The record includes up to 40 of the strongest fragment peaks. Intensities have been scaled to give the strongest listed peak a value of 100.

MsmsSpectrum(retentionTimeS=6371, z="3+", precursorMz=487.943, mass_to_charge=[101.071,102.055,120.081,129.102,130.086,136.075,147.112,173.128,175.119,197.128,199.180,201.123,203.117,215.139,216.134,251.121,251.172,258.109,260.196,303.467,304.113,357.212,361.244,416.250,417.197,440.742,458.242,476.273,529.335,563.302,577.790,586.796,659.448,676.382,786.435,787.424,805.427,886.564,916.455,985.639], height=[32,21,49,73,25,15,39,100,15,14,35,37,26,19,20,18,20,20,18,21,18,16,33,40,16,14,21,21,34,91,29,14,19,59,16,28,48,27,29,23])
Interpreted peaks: {"147.112": "y1", "260.196": "y2", "361.244": "y3", "476.273": "y4", "563.302": "y5", "676.382": "y6", "805.427": "y7", "216.134": "b2", "416.250": "b4", "529.335": "b5", "786.435": "b7", "129.102": "y1-H2O", "130.086": "y1-NH3", "787.424": "y7-H2O", "916.455": "y8-NH3", "458.242": "y8-H2O^2", "173.128": "internal SL-CO", "197.128": "internal TL-H2O", "201.123": "internal SL", "215.139": "internal TL", "258.109": "internal QE", "304.113": "internal SDT", "417.197": "internal ISDT", "101.071": "imm Q", "102.055": "imm E"}
Top candidate: SKSLIQEISDTLK
Reliability: firm, 99%
Other possibilities: n/a
Modified residues: none | Formula: C63H112N16O23 | Monoisotopic mass: 1460.8086 Da | Matched intensity: 72% | Bond coverage: 10 of 12 | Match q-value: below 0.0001 | Source protein: YugN-like family protein (BATR1942_05245, A0ABM5LWA6) | Organism: Bacillus atrophaeus | Precursor neutral mass: 1460.807 Da | Order not shown by the fragments: S1-K2, S3-L4

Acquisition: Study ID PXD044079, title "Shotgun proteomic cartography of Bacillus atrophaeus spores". organism=Bacillus atrophaeus ATCC 9372. Sample conditions: strain: ATCC 9372; material: spores; extract: SDS-PAGE single band, trypsin digest. The peptides come from proteins digested with trypsin. Acquisition was done on Q Exactive HF.